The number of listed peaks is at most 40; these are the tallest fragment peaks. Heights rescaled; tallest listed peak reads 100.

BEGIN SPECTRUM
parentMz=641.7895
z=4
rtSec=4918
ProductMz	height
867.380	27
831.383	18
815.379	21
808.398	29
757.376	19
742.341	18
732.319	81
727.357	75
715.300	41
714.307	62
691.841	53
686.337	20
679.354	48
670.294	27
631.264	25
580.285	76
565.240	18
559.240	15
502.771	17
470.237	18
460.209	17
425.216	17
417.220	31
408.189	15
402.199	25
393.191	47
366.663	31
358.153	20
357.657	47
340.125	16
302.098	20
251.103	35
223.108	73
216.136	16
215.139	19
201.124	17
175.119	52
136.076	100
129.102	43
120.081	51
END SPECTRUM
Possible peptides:
- SKEDGNTVSYSSYEM[Oxidation]LAGHVW[Dioxidation]R [low]
Measured neutral mass: 2563.129 Da
Annotation: imm. Y (136.076), y1 (175.119), internal TV (201.124), b2 (216.136), internal SY-CO (223.108), internal SY (251.103), internal EDG (302.098), b7-H2O^2+ (357.657), b7-NH3^2+ (358.153), b7^2+ (366.663), y2 (393.191), internal NTVS (402.199), b4 (460.209), b6 (631.264), y5 (686.337), b7-H2O (714.307), b7-NH3 (715.300), b7 (732.319), y12^2+ (742.341), y6 (757.376), b8 (831.383), y14^2+ (867.380)

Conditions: Species: Arabidopsis thaliana. Sample conditions: strain: Columbia-0; genotype: wild type. The proteins had been digested by trypsin. The spectra come from Q Exactive HF, and fragmentation was by HCD.